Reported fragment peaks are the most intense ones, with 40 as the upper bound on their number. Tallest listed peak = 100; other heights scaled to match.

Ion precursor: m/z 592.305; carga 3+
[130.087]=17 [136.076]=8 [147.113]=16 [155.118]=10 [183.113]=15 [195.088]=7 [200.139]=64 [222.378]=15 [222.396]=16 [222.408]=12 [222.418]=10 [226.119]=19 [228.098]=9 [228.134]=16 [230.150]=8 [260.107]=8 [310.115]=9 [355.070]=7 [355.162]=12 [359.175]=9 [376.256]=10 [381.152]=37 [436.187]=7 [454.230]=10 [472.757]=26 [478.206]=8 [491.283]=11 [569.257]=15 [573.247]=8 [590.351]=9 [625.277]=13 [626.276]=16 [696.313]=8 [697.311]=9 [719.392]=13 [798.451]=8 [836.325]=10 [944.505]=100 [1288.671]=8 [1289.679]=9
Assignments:
| m/z | ion |
|---|---|
| 147.11 | y1 +K |
| 376.26 | y3 +TK |
| 491.28 | y4 +D |
| 590.35 | y5 +V |
| 719.39 | y6 +E |
| 944.51 | y8 +PQ |
| 472.76 | y8^2+ |
| 1288.67 | y12 |
| 228.13 | b2 +NL |
| 359.18 | b3 +M |
| 130.09 | y1-NH3 |
| 200.14 | a2 |
| 226.12 | internal PQ |
| 230.15 | internal TK |
| 260.11 | internal MQ |
| 355.16 | internal PQE |
| 454.23 | internal VPQE |
| 569.26 | internal PQEVD |
| 1289.68 | y12 isotope |
Interpretation: NLMQGSTVPQEVDTKK (99%)
PTMs: none
Chemical formula: C74H127N21O27S
Share of listed intensity explained: 61%
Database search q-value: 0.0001
Protein match: Transmembrane 9 superfamily member (KK1_000523, A0A151SHU0)
Position in protein: 229-244
Protein's organism: Cajanus cajan
Measured neutral mass: 1773.893 Da
Stretches of unproven order: N1-L2, G5-V8, P9-Q10, T14-K15

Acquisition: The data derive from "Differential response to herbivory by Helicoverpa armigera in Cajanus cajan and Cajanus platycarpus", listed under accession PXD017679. The biological material was derived from Cajanus cajan. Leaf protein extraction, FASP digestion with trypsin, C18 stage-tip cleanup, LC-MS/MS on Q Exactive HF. Recorded for this sample: material: leaf. The proteins had been digested by trypsin. The measurements were made on Q Exactive HF.